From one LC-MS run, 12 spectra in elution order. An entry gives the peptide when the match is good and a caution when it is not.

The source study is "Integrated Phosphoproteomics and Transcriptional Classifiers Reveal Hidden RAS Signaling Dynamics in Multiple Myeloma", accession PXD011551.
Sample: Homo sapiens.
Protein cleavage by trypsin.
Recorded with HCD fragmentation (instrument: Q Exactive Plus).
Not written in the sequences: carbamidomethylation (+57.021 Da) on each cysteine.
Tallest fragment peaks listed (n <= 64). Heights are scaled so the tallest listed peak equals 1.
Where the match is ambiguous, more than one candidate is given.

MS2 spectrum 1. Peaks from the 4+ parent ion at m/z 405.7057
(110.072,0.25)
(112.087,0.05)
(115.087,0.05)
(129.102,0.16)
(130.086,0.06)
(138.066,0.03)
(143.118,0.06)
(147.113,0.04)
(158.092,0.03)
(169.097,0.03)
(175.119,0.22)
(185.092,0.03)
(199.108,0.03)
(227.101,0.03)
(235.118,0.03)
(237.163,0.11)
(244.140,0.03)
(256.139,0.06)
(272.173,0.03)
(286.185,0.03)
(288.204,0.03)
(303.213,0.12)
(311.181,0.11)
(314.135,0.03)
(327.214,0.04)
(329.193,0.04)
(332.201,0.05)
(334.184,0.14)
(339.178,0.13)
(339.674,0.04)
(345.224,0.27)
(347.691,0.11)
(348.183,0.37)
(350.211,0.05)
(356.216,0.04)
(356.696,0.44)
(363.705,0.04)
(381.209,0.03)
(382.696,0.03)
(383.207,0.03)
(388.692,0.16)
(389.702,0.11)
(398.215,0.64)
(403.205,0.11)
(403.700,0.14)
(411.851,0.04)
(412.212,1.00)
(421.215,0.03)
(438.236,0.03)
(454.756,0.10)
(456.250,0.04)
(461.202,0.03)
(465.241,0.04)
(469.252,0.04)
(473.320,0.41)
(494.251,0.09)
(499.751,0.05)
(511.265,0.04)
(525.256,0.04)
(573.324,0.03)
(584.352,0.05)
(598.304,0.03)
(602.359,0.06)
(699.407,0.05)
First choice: S(+79.97)RERPSQPEGLRK (55%) or SRERPS(+79.97)QPEGLRK (40%)
The peaks do not settle the modification site.
Source protein: Eukaryotic translation initiation factor 4 gamma 1 (EIF4G1, Q04637)
Ion assignments for the first candidate: y1 = 147.113, y2 = 303.213, y4 = 473.320, y4++ = 237.163, y5 = 602.359, y6 = 699.407, y6++ = 350.211, b7++ = 461.202, y1-H2O = 129.102, y1-NH3 = 130.086, y2-NH3 = 286.185, y5-H2O = 584.352, b4-H3PO4++ = 256.139, b6-H3PO4++ = 348.183, b7-H3PO4++ = 412.212, b9-H3PO4++ = 525.256, p-H3PO4++++ = 381.209, internal GLR = 327.214, internal ERP = 383.207, internal RPSQ = 469.252, R-NH3 immonium = 112.087

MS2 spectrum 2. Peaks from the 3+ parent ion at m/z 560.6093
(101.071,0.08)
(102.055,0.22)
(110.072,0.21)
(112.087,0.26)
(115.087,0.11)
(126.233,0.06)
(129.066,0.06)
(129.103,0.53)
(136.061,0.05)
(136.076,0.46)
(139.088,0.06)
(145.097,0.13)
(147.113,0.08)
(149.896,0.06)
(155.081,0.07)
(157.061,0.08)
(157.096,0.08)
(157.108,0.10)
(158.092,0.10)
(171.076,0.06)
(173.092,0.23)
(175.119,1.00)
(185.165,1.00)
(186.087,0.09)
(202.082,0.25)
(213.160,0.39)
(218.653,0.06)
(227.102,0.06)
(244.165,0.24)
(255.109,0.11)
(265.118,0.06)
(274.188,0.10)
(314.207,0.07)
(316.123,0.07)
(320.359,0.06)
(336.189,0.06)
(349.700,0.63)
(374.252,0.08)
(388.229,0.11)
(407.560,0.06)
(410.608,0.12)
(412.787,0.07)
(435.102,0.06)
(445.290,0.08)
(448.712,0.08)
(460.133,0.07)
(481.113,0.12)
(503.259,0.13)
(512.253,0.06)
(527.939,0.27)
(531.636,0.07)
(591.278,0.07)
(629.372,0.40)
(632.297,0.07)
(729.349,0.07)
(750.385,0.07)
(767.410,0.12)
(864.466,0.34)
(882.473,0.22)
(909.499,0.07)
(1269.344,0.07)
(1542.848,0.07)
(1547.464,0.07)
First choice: VLTANSNPSS(+79.97)PSAAKR (95%)
Source protein: MRG/MORF4L-binding protein (MRGBP, Q9NV56) | Residues whose order the peaks leave open: V1-L2, A4-N5, S6-S10, P11-S12, A14-K15
Ion assignments: y1 = 175.119, y3 = 374.252, y4 = 445.290, y6 = 629.372, y11++ = 591.278, b2 = 213.160, b3 = 314.207, y1-H2O = 157.108, y1-NH3 = 158.092, y7-H3PO4++ = 349.700, y9-H3PO4 = 882.473, a2 = 185.165, internal TA-CO = 145.097, internal TA-H2O = 155.081, internal TA = 173.092, internal AN = 186.087, internal NS = 202.082, internal NSN = 316.123, R-NH3 immonium = 112.087

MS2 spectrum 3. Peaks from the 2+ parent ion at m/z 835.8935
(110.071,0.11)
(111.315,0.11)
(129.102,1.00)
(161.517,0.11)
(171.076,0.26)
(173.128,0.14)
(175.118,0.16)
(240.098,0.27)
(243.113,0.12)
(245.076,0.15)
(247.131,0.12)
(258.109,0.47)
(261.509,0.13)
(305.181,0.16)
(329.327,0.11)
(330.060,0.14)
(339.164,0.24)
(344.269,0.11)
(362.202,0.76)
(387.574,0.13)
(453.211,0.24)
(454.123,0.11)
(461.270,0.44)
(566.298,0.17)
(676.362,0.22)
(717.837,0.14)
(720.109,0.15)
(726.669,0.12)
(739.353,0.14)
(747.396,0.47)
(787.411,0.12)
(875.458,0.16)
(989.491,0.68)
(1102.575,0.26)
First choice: ST(+79.97)SVNLNQASGAVGSAK (40%) or S(+79.97)TSVNLNQASGAVGSAK (35%) or STS(+79.97)VNLNQASGAVGSAK (25%)
The peaks do not settle the modification site.
Source protein: HEAT repeat-containing protein 5B (HEATR5B, Q9P2D3)
Ion assignments for the first candidate: y3 = 305.181, y4 = 362.202, y5 = 461.270, y8 = 676.362, y9 = 747.396, y10 = 875.458, y11 = 989.491, y12 = 1102.575, y1-H2O = 129.102, b2-H3PO4 = 171.076, b3-H3PO4 = 258.109

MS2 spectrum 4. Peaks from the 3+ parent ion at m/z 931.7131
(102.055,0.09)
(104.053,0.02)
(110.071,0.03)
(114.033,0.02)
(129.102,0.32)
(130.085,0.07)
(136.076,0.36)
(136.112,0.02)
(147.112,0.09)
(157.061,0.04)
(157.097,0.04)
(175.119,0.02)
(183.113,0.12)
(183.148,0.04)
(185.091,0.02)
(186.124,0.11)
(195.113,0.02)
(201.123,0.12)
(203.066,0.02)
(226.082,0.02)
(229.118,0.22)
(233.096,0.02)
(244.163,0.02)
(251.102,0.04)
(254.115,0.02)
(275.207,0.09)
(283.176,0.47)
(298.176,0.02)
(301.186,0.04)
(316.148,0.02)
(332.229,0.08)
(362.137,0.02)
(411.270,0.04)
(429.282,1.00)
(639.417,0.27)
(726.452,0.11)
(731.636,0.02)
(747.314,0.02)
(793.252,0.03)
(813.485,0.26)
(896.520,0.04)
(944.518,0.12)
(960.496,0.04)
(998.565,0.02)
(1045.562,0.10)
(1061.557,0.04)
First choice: LDSS(+79.97)EM(+15.99)DHSENEDYTMSSPLPGKK (50%) or LDSSEM(+15.99)DHS(+79.97)ENEDYTMSSPLPGKK (40%) or LDS(+79.97)SEM(+15.99)DHSENEDYTMSSPLPGKK (5%)
The peaks do not settle the modification site.
Source protein: Sister chromatid cohesion protein PDS5 homolog B (PDS5B, Q9NTI5)
Ion assignments for the first candidate: y1 = 147.112, y2 = 275.207, y3 = 332.229, y4 = 429.282, y6 = 639.417, y7 = 726.452, y8 = 813.485, y9 = 944.518, y10 = 1045.562, b2 = 229.118, b3 = 316.148, b13++ = 793.252, y1-H2O = 129.102, y1-NH3 = 130.085, y4-H2O = 411.270, a2 = 201.123, internal SP-CO = 157.097, internal SP = 185.091, internal GK = 186.124, internal DS = 203.066, internal TM = 233.096, internal PGK = 283.176, internal SPL = 298.176, E immonium = 102.055, M immonium = 104.053, H immonium = 110.071, Y immonium = 136.076

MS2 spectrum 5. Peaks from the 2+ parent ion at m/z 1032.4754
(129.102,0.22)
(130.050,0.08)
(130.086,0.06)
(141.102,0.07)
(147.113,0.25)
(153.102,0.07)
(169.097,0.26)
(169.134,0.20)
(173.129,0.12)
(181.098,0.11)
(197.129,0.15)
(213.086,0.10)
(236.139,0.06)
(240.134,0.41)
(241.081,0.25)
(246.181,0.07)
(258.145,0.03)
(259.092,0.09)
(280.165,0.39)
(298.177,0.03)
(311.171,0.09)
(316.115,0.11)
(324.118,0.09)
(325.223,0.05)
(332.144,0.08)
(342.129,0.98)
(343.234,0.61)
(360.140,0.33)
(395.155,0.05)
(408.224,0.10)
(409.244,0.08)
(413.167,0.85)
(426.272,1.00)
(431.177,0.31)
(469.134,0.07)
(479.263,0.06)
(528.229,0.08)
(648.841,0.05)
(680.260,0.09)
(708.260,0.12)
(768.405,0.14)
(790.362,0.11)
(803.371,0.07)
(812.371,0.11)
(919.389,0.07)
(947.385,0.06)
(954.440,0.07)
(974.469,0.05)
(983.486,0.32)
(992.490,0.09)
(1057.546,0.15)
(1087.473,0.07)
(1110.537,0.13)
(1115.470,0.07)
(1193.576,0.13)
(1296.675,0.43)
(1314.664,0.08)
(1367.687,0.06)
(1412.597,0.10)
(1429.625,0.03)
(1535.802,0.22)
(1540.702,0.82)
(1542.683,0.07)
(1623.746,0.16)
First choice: S(+79.97)ETAPAAPAAPAPAEKT(+79.97)PVK (90%)
Source protein: Histone H1.4 (H1-4, P10412) | Residues whose order the peaks leave open: S1-A4, P5-A7, P8-A10, P11-A12, P13-E15
Ion assignments: y1 = 147.113, y2 = 246.181, y3 = 343.234, b4 = 469.134, b7 = 708.260, b10 = 947.385, b12 = 1115.470, b15 = 1412.597, b16 = 1540.702, y1-H2O = 129.102, y1-NH3 = 130.086, y3-H2O = 325.223, y4-H3PO4 = 426.272, b17-H3PO4 = 1623.746, b17-H3PO4++ = 812.371, a7 = 680.260, a10 = 919.389, a12 = 1087.473, p-H3PO4++ = 983.486, internal APA = 240.134, internal APAA = 311.171, internal PAAPA = 408.224, internal PAAPAA = 479.263

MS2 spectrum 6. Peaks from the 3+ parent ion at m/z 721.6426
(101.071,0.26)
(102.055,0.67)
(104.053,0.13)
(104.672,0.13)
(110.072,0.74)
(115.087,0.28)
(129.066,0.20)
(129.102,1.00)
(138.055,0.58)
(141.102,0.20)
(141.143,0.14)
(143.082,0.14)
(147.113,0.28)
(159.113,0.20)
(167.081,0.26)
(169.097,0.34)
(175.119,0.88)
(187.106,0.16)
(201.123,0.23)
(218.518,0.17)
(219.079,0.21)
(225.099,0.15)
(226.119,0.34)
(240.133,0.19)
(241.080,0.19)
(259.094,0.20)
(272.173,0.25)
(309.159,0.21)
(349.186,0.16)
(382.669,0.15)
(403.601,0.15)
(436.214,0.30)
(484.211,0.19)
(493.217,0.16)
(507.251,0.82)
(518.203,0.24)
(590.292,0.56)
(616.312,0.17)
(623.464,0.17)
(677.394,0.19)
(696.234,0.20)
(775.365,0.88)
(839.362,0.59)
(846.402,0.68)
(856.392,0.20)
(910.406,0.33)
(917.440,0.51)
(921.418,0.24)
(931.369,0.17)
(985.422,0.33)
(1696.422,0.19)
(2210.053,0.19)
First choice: AM(+15.99)TLS(+79.97)PQEEVAAGQM(+15.99)ASSSR (80%) or AM(+15.99)T(+79.97)LSPQEEVAAGQM(+15.99)ASSSR (10%)
The peaks do not settle the modification site.
Source protein: Transforming acidic coiled-coil-containing protein 3 (TACC3, Q9Y6A5)
Ion assignments for the first candidate: y1 = 175.119, y3 = 349.186, y4 = 436.214, y5 = 507.251, y8 = 839.362, y9 = 910.406, b2 = 219.079, y6-CH4SO = 590.292, y7-H2O++ = 382.669, y8-CH4SO = 775.365, y9-CH4SO = 846.402, y10-CH4SO = 917.440, b8-H3PO4 = 856.392, b9-H3PO4 = 985.422, Q immonium = 101.071, E immonium = 102.055, M immonium = 104.053

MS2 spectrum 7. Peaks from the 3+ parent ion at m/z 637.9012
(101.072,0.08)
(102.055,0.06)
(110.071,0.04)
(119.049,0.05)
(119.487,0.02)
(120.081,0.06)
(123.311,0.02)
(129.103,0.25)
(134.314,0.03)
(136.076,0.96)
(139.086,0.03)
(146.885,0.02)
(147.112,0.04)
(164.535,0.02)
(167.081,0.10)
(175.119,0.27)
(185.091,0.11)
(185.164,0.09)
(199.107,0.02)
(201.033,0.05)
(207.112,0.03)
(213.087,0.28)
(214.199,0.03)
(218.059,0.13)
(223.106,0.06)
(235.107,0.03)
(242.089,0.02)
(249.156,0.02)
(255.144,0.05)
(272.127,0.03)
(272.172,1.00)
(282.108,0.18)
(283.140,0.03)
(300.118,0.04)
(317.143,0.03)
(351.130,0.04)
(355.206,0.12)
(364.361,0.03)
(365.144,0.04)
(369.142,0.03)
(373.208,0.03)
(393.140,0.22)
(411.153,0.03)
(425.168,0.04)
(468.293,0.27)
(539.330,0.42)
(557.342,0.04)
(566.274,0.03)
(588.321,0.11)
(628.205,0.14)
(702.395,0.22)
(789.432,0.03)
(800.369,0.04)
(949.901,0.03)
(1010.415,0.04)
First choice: GCES(+79.97)PDPDSSYALT(+79.97)PR (98%)
Source protein: Isoform 5 of Myocyte-specific enhancer factor 2C (MEF2C, Q06413-5) | Residues whose order the peaks leave open: G1-C2, E3-S10, Y11-A12, L13-T14
Ion assignments: y1 = 175.119, y2 = 272.172, y4 = 566.274, y6 = 800.369, b2 = 218.059, y2-NH3 = 255.144, y3-H3PO4 = 355.206, y4-H3PO4 = 468.293, y5-H3PO4 = 539.330, y6-H3PO4 = 702.395, y7-H3PO4 = 789.432, b6-H3PO4 = 628.205, internal PD-CO = 185.091, internal YA-CO = 207.112, internal PD = 213.087, internal YA = 235.107, internal PDS-H2O = 282.108, internal PDS = 300.118, internal PDPD = 425.168, E immonium = 102.055, Y immonium = 136.076

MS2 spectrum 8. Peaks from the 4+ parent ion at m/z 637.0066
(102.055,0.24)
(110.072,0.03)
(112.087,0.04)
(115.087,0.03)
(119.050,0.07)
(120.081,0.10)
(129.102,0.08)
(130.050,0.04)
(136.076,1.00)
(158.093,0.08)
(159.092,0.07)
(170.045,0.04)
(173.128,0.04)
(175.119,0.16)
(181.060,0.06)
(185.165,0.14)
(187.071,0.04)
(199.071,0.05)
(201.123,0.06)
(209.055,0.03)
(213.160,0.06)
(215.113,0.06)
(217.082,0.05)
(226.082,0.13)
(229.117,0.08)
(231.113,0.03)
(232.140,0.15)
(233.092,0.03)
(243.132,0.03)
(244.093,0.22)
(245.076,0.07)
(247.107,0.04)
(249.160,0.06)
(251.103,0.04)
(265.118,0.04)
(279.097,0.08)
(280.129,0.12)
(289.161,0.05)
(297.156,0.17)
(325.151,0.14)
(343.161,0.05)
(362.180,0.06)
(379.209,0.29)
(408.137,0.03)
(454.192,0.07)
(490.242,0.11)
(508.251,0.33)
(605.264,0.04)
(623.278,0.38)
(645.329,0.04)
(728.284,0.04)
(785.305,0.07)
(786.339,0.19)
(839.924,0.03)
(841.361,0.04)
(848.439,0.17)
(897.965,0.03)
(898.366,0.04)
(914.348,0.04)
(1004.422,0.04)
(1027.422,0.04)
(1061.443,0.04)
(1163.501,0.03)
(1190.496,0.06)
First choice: ENVEYIEREES(+79.97)DGEYDEFGR (80%) or ENVEY(+79.97)IEREESDGEYDEFGR (5%)
The peaks do not settle the modification site.
Source protein: Zinc finger Ran-binding domain-containing protein 2 (ZRANB2, O95218)
Ion assignments for the first candidate: y1 = 175.119, y2 = 232.140, y3 = 379.209, y4 = 508.251, y5 = 623.278, y6 = 786.339, b2 = 244.093, b3 = 343.161, y1-NH3 = 158.093, y2-NH3 = 215.113, y3-NH3 = 362.180, y4-H2O = 490.242, y5-H2O = 605.264, y7-NH3 = 898.366, b2-H2O = 226.082, b3-H2O = 325.151, b4-H2O = 454.192, a1 = 102.055, internal GE = 187.071, internal VE-CO = 201.123, internal DE-CO = 217.082, internal VE = 229.117, internal IE = 243.132, internal DE = 245.076, internal YD-CO = 251.103, internal YD = 279.097, internal EYD = 408.137, R-NH3 immonium = 112.087, F immonium = 120.081, Y immonium = 136.076

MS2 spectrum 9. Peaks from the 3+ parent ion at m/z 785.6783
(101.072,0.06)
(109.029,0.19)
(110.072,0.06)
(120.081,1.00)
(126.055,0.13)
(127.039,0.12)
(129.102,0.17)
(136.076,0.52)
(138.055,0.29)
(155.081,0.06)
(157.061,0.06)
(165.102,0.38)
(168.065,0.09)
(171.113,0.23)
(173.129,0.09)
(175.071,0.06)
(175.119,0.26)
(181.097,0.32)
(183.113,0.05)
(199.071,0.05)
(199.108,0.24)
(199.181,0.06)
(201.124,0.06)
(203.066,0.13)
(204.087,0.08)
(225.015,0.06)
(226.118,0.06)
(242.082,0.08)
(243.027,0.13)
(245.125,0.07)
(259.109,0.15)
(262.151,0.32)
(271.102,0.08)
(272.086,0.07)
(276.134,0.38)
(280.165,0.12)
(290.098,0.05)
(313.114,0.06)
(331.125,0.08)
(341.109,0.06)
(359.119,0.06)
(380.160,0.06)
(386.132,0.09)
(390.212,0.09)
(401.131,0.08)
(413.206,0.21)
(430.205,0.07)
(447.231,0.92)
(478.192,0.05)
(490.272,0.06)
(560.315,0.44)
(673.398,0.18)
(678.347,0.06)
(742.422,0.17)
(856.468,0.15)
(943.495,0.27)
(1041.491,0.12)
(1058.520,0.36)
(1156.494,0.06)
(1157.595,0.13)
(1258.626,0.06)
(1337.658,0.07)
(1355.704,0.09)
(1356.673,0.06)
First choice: FQSDSSSYPTVDSNS(+79.97)LLGQSR (98%)
Source protein: Serine/arginine repetitive matrix protein 2 (SRRM2, Q9UQ35) | Residues whose order the peaks leave open: F1-Q2, S3-D4, S5-V11, D12-S15
Ion assignments: y1 = 175.119, y2 = 262.151, y3 = 390.212, y4 = 447.231, y5 = 560.315, y6 = 673.398, y10 = 1156.494, b2 = 276.134, b4 = 478.192, y2-NH3 = 245.125, y4-NH3 = 430.205, y7-H3PO4 = 742.422, y8-H3PO4 = 856.468, y9-H3PO4 = 943.495, y10-H3PO4 = 1058.520, y11-H3PO4 = 1157.595, y12-H3PO4 = 1258.626, y13-H3PO4 = 1355.704, y13-H3PO4++ = 678.347, b2-NH3 = 259.109, internal SS-H2O = 157.061, internal LG = 171.113, internal TV-CO = 173.129, internal SS = 175.071, internal PT-H2O = 181.097, internal TV-H2O = 183.113, internal PT = 199.108, internal TV = 201.124, internal SD = 203.066, internal SDS-H2O = 272.086, internal SDS = 290.098, internal QSD-H2O = 313.114, internal QSD = 331.125, internal PTVD = 413.206, Q immonium = 101.072, F immonium = 120.081, Y immonium = 136.076

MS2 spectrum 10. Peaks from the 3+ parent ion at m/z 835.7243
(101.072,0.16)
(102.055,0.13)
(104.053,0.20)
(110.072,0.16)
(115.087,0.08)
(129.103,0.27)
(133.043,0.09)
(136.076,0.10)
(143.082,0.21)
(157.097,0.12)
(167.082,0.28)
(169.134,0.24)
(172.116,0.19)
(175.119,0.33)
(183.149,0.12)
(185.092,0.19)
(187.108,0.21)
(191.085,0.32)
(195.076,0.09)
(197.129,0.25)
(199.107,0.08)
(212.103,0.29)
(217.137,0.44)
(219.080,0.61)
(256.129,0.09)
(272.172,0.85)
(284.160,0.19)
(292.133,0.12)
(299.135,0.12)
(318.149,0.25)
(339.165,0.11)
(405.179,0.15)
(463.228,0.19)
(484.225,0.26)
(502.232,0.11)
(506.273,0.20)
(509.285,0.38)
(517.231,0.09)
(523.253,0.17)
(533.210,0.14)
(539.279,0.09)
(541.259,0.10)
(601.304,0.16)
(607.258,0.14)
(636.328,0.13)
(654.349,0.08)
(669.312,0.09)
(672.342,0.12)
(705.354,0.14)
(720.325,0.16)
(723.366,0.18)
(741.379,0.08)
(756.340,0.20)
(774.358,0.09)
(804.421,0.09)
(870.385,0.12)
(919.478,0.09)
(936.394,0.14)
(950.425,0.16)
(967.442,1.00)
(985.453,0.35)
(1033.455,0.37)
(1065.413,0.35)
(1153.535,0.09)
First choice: SMVSPVPSPTGTISVPNSCPAS(+79.97)PR (99%)
Source protein: Forkhead box protein K1 (FOXK1, P85037) | Residues whose order the peaks leave open: S1-M2, P7-V15, P16-C19, P20-S22
Ion assignments: y1 = 175.119, y2 = 272.172, y5 = 607.258, y9 = 1065.413, y9++ = 533.210, b2 = 219.080, b3 = 318.149, b4 = 405.179, b5 = 502.232, b6 = 601.304, y5-H3PO4 = 509.285, y6-H3PO4 = 669.312, y7-H3PO4 = 756.340, y8-H3PO4 = 870.385, y9-H3PO4 = 967.442, y11-H3PO4 = 1153.535, b5-H2O = 484.225, a2 = 191.085, internal SP-CO = 157.097, internal SP-H2O = 167.082, internal PV-CO = 169.134, internal SP = 185.092, internal VS = 187.108, internal PV = 197.129, internal PT = 199.107, internal PN = 212.103, internal PTG = 256.129, internal VSP = 284.160, internal PNS = 299.135, internal PSPTGT = 541.259, M immonium = 104.053, C(cam) immonium = 133.043

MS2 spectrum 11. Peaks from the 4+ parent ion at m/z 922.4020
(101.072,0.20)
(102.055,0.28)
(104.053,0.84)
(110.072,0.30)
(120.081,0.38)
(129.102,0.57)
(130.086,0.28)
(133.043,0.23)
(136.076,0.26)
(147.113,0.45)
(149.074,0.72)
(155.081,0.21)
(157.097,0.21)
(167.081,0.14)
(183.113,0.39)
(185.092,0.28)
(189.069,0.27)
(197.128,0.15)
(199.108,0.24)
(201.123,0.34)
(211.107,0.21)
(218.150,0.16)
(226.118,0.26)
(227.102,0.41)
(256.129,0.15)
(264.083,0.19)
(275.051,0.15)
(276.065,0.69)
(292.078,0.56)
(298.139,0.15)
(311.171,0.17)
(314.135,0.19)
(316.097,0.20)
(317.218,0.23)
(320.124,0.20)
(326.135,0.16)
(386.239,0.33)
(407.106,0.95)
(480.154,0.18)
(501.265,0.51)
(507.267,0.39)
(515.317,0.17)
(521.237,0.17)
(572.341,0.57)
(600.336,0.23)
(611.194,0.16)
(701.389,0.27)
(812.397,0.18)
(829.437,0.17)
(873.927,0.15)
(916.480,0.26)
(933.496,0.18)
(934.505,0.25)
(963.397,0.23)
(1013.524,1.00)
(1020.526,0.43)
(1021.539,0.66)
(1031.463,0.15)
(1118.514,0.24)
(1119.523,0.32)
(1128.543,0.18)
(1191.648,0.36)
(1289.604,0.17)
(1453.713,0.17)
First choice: EVDPS(+79.97)TGELQS(+79.97)LQMPESEGPSSLDPSQEGPTGLK (15%) or EVDPST(+79.97)GELQS(+79.97)LQMPESEGPSSLDPSQEGPTGLK (10%) or EVDPS(+79.97)T(+79.97)GELQSLQMPESEGPSSLDPSQEGPTGLK (5%) or EVDPS(+79.97)TGELQSLQMPES(+79.97)EGPSSLDPSQEGPTGLK (5%)
The peaks do not settle the modification site.
Ion assignments for the first candidate: y1 = 147.113, y3 = 317.218, y5 = 515.317, y6 = 572.341, y7 = 701.389, y8 = 829.437, y9 = 916.480, y10 = 1013.524, y10++ = 507.267, y11 = 1128.543, y1-H2O = 129.102, y1-NH3 = 130.086, b2-H2O = 211.107, b3-H2O = 326.135, a1 = 102.055, a2 = 201.123, internal GPT = 256.129, internal PES = 314.135, Q immonium = 101.072, M immonium = 104.053

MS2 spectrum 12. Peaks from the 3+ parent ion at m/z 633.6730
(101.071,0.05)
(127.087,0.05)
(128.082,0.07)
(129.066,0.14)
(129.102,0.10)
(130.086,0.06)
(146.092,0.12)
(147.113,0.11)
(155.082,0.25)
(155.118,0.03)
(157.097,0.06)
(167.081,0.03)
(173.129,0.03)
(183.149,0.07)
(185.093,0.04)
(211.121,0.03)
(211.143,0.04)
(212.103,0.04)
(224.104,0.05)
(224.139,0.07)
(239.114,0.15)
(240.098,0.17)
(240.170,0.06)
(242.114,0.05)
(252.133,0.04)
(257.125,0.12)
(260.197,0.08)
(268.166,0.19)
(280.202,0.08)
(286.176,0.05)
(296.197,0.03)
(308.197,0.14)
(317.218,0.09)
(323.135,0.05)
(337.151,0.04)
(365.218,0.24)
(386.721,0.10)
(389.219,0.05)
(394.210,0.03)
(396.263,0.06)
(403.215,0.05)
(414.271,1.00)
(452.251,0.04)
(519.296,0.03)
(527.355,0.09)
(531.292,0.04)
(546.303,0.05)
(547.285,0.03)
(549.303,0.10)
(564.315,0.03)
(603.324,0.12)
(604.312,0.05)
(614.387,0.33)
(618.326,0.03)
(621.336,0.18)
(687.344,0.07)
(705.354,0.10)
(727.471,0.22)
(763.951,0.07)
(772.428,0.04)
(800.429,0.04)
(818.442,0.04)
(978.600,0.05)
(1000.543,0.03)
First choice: QQPPLGPSS(+79.97)SLLSLPGLK (35%) or QQPPLGPSSS(+79.97)LLSLPGLK (35%) or QQPPLGPS(+79.97)SSLLSLPGLK (30%)
The peaks do not settle the modification site.
Source protein: TBC1 domain family member 10B (TBC1D10B, Q4KMP7)
Ion assignments for the first candidate: y1 = 147.113, y2 = 260.197, y3 = 317.218, y4 = 414.271, y5 = 527.355, y6 = 614.387, y7 = 727.471, b2 = 257.125, b5 = 564.315, b6 = 621.336, y1-H2O = 129.102, y1-NH3 = 130.086, y4-H2O = 396.263, b2-H2O = 239.114, b2-NH3 = 240.098, b3-NH3 = 337.151, b5-H2O = 546.303, b5-NH3 = 547.285, b6-H2O = 603.324, b6-NH3 = 604.312, a1 = 101.071, internal GP-CO = 127.087, internal GP = 155.082, internal PS-CO = 157.097, internal PS-H2O = 167.081, internal PL-CO = 183.149, internal PS = 185.093, internal PL = 211.143, internal GPS-H2O = 224.104, internal GPS = 242.114, internal PLG = 268.166, internal PPL = 308.197, internal PPLG = 365.218, internal PLGPS = 452.251, internal PPLGPS = 549.303